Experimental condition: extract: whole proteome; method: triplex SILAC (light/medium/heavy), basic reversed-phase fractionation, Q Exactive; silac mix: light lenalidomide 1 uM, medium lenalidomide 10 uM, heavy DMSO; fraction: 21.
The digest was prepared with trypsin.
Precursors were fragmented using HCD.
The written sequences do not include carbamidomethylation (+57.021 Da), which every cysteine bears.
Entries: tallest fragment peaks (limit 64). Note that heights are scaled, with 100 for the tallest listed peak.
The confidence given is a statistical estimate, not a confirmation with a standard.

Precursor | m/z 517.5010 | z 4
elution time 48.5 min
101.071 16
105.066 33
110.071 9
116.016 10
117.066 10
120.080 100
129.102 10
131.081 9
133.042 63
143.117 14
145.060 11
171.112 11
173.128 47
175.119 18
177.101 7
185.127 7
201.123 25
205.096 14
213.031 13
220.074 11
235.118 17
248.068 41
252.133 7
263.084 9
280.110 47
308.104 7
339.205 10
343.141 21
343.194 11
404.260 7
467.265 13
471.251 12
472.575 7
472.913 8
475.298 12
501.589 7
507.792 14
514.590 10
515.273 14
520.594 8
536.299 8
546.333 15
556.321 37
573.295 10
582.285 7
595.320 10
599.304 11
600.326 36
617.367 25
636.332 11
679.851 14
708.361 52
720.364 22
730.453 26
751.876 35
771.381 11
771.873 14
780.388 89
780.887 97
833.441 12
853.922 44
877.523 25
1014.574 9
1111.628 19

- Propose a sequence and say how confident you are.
  ISCFGSGSCPHFLAAATKR
Conf.: confident

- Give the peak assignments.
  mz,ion
175.12,y1
404.26,y3
475.30,y4
546.33,y5
617.37,y6
730.45,y7
877.52,y8
1014.57,y9
507.79,y9^2+
1111.63,y10
556.32,y10^2+
636.33,y11^2+
679.85,y12^2+
708.36,y13^2+
472.58,y13^3+
751.88,y14^2+
501.59,y14^3+
780.39,y15^2+
520.59,y15^3+
853.92,y16^2+
201.12,b2
771.38,y15-18^2+
771.87,y15-17^2+
343.14,b3-18
173.13,a2
117.07,internal GS-28
145.06,internal GS
177.10,internal FG-28
185.13,internal LA
205.10,internal FG
220.07,internal SC-28
235.12,internal PH
248.07,internal SC
280.11,internal CF-28
308.10,internal CF
110.07,immonium H
120.08,immonium F
133.04,immonium C(cam)
472.91,y13^3+ iso1
780.89,y15^2+ iso1

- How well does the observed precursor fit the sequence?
  The deviation from the calculated m/z of 517.5029 is -3.7 ppm.

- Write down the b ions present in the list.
  b2.

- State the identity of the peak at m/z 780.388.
  m/z 780.388 is due to y15^2+, that is, the last 15 residues (GSGSCPHFLAAATKR), charge 2+.